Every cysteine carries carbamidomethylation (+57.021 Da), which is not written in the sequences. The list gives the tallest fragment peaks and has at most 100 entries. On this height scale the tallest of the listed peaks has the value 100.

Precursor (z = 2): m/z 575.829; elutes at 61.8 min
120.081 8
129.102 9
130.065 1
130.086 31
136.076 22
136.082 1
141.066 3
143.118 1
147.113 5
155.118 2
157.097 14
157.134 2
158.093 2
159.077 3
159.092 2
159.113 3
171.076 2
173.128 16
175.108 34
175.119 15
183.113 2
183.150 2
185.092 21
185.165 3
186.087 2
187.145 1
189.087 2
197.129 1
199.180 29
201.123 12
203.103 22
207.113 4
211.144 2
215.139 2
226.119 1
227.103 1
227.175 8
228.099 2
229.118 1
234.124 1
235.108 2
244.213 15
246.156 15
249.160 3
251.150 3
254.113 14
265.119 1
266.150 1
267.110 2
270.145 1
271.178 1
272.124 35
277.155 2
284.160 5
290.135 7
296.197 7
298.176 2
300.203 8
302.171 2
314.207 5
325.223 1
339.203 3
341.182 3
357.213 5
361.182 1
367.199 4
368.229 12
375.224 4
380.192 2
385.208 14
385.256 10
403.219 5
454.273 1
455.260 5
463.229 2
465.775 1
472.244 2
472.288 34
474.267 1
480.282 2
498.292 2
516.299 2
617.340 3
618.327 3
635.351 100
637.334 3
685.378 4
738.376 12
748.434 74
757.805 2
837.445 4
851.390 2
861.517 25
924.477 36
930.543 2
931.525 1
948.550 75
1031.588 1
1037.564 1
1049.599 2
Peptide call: TTSLLYSPLR 0.99
Modifications: none; Formula: C52H87N13O16; Calculated mass: 1149.6394 Da; Intensity explained: 71%; Bonds covered: 8 of 9; Protein match: Proteasome regulatory subunit, putative (EHI_179970, C4M648); Position in protein: 69-78
Peaks accounted for:
* 136.08 = immonium Y
* 158.09 = y1-17
* 171.08 = TS-18 internal
* 173.13 = SL-28 internal
* 175.11 = a2
* 175.12 = y1
* 183.11 = SL-18 internal
* 183.15 = PL-28 internal
* 185.09 = b2-18
* 189.09 = TS internal
* 199.18 = LL-28 internal
* 201.12 = SL internal
* 203.10 = b2
* 211.14 = PL internal
* 227.18 = LL internal
* 249.16 = LY-28 internal
* 271.18 = y2-17
* 272.12 = b3-18
* 277.16 = LY internal
* 284.16 = TSL-18 internal
* 290.14 = b3
* 296.20 = SLL-18 internal
* 298.18 = SPL internal
* 302.17 = TSL internal
* 314.21 = SLL internal
* 368.23 = y3-17
* 375.22 = a4
* 385.21 = b4-18
* 385.26 = y3
* 403.22 = b4
* 454.27 = y4-18
* 455.26 = y4-17
* 465.78 = y8-18(2+)
* 472.29 = y4
* 498.29 = b5-18
* 516.30 = b5
* 617.34 = y5-18
* 618.33 = y5-17
* 635.35 = y5
* 748.43 = y6
* 861.52 = y7
* 930.54 = y8-18
* 931.53 = y8-17
* 948.55 = y8
* 1031.59 = y9-18
* 1049.60 = y9

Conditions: Sample from Entamoeba histolytica HM-1:IMSS. Recorded for this sample: strain: HM-1:IMSS; material: trophozoites; genotype: empty vector (pEhEx-HA mock); treatment: DSP crosslinking; medium: BIS medium; extract: anti-HA co-immunoprecipitation eluate. The digesting enzyme was trypsin. Acquisition instrument: Orbitrap Fusion Lumos.